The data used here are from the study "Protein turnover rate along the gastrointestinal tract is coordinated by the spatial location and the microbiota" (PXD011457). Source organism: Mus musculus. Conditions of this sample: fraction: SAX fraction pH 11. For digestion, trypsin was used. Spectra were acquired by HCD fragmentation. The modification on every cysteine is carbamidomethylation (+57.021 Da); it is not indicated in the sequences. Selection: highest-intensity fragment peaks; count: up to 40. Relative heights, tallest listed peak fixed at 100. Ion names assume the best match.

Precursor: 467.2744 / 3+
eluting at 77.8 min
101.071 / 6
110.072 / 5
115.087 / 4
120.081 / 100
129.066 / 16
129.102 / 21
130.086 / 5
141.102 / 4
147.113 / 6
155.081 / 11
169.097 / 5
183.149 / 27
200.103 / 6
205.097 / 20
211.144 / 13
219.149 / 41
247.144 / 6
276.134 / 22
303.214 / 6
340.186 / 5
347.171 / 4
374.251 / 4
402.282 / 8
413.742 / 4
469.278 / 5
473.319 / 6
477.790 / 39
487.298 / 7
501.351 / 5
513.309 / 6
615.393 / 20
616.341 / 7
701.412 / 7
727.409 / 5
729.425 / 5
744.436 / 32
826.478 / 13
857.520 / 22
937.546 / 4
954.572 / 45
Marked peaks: y1 = 147.113; y2 = 303.214; y3 = 402.282; y4 = 501.351; y5 = 615.393; y6 = 744.436; y7 = 857.520; y8 = 954.572; y8++ = 477.790; y9++ = 513.309; b2 = 247.144; y1-H2O = 129.102; y1-NH3 = 130.086; y6-NH3 = 727.409; y8-NH3 = 937.546; y8-NH3++ = 469.278; a2 = 219.149; int GA-CO = 101.071; int GA = 129.066; int AP-CO = 141.102; int AP = 169.097; int PL-CO = 183.149; int GAA = 200.103; int FG = 205.097; int PL = 211.144; int FGA = 276.134; int PLE = 340.186; int FGAA = 347.171; immonium F = 120.081
Plausible peptides: {"VFGAAPLENVVRK": "99%"}
Chemical formula: C64H106N18O17; Calculated mass: 1398.7983 Da; Precursor error: +2.2 ppm; Share of listed intensity explained: 87%; Backbone bonds with an ion: 10 of 12; Neutral mass: 1398.801 Da